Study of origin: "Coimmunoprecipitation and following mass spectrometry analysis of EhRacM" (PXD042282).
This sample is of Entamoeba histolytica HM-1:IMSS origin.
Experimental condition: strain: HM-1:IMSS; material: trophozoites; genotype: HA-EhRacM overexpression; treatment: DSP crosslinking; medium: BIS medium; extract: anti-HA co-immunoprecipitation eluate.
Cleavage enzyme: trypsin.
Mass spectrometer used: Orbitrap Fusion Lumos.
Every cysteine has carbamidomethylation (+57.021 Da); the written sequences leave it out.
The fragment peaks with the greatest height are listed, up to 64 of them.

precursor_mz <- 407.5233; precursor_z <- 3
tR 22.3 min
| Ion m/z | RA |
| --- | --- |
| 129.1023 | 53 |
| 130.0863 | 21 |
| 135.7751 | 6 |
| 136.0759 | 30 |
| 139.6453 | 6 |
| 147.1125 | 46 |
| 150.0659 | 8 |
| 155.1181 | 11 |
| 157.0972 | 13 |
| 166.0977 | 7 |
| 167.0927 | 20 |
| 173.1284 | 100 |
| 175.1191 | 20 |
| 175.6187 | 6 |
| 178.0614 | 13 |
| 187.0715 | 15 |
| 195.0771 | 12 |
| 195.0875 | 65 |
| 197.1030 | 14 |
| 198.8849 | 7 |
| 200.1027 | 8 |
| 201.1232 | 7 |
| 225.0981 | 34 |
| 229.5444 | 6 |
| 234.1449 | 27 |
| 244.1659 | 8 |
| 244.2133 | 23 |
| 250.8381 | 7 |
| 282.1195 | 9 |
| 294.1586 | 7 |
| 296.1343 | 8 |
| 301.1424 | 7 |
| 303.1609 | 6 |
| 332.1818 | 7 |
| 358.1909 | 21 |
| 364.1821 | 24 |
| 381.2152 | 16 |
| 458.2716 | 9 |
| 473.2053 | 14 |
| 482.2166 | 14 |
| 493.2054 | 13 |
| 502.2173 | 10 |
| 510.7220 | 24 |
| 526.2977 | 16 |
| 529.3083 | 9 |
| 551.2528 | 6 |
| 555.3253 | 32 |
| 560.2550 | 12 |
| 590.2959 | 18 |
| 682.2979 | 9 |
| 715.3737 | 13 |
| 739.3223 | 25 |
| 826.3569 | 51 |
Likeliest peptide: TVGHSGGEDFSK (99%)
PTMs: none
Elemental formula: C51H77N15O20
Mass error: +0.9 ppm
Bonds covered: 9 of 11
Precursor neutral mass: 1219.548 Da
Assignments: 147.1125 y1+ +K | 234.1449 y2+ +S | 381.2152 y3+ +F | 682.2979 y6+ +GED | 739.3223 y7+ +G | 826.3569 y8+ +S | 482.2166 y9++ +H | 510.7220 y10++ +G | 560.2550 y11++ +V | 201.1232 b2+ +TV | 129.1023 y1-H2O+ | 130.0863 y1-NH3+ | 364.1821 y3-NH3+ | 473.2053 y9-H2O++ | 551.2528 y11-H2O++ | 173.1284 a2+ | 157.0972 int VG | 167.0927 int GH-CO | 187.0715 int GE | 195.0875 int GH | 197.1030 int HS-CO | 225.0981 int HS | 282.1195 int GHS